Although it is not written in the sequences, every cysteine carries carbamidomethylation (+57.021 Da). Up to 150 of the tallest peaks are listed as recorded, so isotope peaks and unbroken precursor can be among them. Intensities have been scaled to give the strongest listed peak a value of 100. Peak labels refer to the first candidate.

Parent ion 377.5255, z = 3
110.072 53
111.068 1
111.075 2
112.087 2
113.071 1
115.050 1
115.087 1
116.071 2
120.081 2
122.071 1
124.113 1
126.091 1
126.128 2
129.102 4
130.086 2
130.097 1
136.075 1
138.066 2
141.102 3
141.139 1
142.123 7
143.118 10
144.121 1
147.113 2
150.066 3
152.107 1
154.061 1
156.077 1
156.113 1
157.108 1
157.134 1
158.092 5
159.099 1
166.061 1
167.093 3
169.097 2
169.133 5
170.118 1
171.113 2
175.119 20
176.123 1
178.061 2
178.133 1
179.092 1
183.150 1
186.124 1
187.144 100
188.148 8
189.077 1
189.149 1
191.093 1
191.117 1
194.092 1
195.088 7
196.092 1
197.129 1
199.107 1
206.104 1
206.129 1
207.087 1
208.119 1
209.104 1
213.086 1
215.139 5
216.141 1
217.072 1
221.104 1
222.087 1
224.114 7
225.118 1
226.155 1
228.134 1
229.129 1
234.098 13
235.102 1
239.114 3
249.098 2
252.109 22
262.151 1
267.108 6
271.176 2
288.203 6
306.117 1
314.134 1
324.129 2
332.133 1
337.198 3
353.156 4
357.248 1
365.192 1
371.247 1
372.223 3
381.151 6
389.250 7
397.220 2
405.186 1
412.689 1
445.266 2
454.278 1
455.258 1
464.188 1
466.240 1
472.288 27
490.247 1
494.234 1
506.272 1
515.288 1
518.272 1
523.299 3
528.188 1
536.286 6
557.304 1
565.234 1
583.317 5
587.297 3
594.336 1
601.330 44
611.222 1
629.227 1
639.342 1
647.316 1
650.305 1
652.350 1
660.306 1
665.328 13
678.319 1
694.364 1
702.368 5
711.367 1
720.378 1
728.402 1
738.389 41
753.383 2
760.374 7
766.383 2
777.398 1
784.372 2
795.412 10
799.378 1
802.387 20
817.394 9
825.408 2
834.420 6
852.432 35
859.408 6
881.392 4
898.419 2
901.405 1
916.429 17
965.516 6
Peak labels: 175.119 y1, 288.203 y2, 389.250 y3, 536.286 y4, 665.328 y5, 802.387 y6, 859.408 y7, 916.429 y8, 215.139 b2, 466.240 b5, 157.108 y1-H2O, 158.092 y1-NH3, 271.176 y2-NH3, 372.223 y3-NH3, 186.124 y3-H2O 2+, 472.288 y4-CH4SO, 518.272 y4-H2O, 601.330 y5-CH4SO, 647.316 y5-H2O, 738.389 y6-CH4SO, 784.372 y6-H2O, 795.412 y7-CH4SO, 852.432 y8-CH4SO, 898.419 y8-H2O, 965.516 y9-CH4SO, 197.129 b2-H2O, 678.319 b7-CH4SO, 187.144 a2, 115.050 int(GG), 143.118 int(LG-CO), 167.093 int(GH-CO), 171.113 int(LG), 195.088 int(GH), 228.134 int(LGG), 239.114 int(HE-CO), 249.098 int(HE-H2O), 252.109 int(GGH), 267.108 int(HE), 306.117 int(GHE-H2O), 324.129 int(GHE), 365.192 int(LGGH), 381.151 int(GGHE), 110.072 imm H, 112.087 imm R-NH3, 111.075 imm H isotope, 144.121 int(LG-CO) isotope, 176.123 y1 isotope, 188.148 a2 isotope, 189.149 a2 2nd isotope, 196.092 int(GH) isotope, 216.141 b2 isotope
Putative peptide: TLGGHEM[Oxidation]TLR (secure)
Matched intensity: 76%

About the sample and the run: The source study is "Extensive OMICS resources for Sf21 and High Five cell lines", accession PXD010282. The study covers Spodoptera frugiperda and Trichoplusia ni. Sample details: strain: Sf21; material: cells; extract: tryptic peptides, high pH reversed-phase prefractionated; method: MaxQuant Andromeda peak list, HCD FTMS. Digestion protease: trypsin. Multiply charged fragments may be listed at their singly charged m/z, since the data were charge-deconvoluted.